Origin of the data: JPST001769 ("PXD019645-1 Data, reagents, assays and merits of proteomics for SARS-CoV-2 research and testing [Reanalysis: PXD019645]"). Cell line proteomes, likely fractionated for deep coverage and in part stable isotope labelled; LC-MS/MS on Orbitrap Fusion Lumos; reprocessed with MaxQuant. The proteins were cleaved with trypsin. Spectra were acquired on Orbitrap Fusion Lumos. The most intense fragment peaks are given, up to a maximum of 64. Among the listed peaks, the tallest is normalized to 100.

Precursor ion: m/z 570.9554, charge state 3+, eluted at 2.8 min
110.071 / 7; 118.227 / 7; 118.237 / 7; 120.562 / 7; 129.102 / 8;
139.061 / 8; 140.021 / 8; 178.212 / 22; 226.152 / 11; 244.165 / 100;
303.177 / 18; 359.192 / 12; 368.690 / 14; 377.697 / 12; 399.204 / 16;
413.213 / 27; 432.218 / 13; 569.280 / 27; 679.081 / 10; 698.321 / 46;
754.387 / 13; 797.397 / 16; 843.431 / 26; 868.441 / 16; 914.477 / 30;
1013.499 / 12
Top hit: RPASVSSSAAVEHEQR
Conf.: 0.90
Close rivals: none
Chemical formula: C69H115N25O26; Calculated monoisotopic mass: 1709.8445 Da; Error: -0.1 ppm; Explained intensity: 54%; Measured neutral mass: 1709.844 Da; Order not shown by the fragments: R1-A9, Q15-R16
Ion assignments: 110.071: imm H, 303.177: y(2), 377.697: b(8)-H2O++, 399.204: y(6)++, 413.213: b(9)-H2O++, 432.218: y(3), 569.280: y(4), 698.321: y(5), 754.387: b(8)-H2O, 797.397: y(6), 843.431: b(9), 868.441: y(7), 914.477: b(10)